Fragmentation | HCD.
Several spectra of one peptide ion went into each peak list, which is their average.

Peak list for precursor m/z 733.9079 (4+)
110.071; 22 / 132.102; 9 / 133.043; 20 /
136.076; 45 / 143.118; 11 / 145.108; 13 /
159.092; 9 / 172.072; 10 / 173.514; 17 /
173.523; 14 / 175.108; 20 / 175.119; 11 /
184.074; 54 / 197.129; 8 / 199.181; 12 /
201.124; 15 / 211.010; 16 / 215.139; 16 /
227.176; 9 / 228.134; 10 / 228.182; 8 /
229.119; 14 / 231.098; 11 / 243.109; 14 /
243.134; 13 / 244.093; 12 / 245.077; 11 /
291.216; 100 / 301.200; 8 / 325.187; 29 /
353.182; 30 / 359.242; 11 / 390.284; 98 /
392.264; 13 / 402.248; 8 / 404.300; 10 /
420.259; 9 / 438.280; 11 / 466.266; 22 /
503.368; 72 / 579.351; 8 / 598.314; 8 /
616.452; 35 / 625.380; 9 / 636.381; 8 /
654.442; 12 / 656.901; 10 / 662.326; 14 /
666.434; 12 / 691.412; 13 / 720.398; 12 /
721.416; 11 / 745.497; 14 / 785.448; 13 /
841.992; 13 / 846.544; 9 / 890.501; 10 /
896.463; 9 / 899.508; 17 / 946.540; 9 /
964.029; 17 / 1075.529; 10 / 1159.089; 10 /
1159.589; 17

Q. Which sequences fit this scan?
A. [+144.1021]-LTPPLC[+57.0215]ITK[+144.1021]EQLDEC[+57.0215]TEIIVK[+144.1021]
Confidence: 99%
Alternative assignments: none

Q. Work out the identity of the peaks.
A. 133.043 Imm-C(cam) | 145.108 whole tag | 197.129 IT-H2O internal | 199.181 II-CO internal | 201.124 LD-CO internal | 215.139 IT internal | 227.176 II internal | 229.119 LD internal | 231.098 TE internal | 243.134 EI internal | 245.077 DE internal | 291.216 y(1) | 359.242 b(2) | 390.284 y(2) | 402.248 K[+144.1021]E internal | 438.280 b(3)-H2O | 503.368 y(3) | 616.452 y(4) | 656.901 b(9)²⁺ | 666.434 b(5) | 721.416 b(10)²⁺ | 745.497 y(5) | 785.448 b(11)²⁺ | 841.992 b(12)²⁺ | 846.544 y(6) | 890.501 b(13)-H2O²⁺ | 899.508 b(13)²⁺ | 964.029 b(14)²⁺ | 1159.089 b(17)²⁺ | 1159.589 b(17)²⁺+i

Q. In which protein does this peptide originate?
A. Ornithine aminotransferase (OAT, Q6LFH8), residues 385 to 405.

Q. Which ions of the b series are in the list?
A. b2, b5, b9, b10, b11, b12, b13, b14 and b17.

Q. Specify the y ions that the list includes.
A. y1, y2, y3, y4, y5 and y6.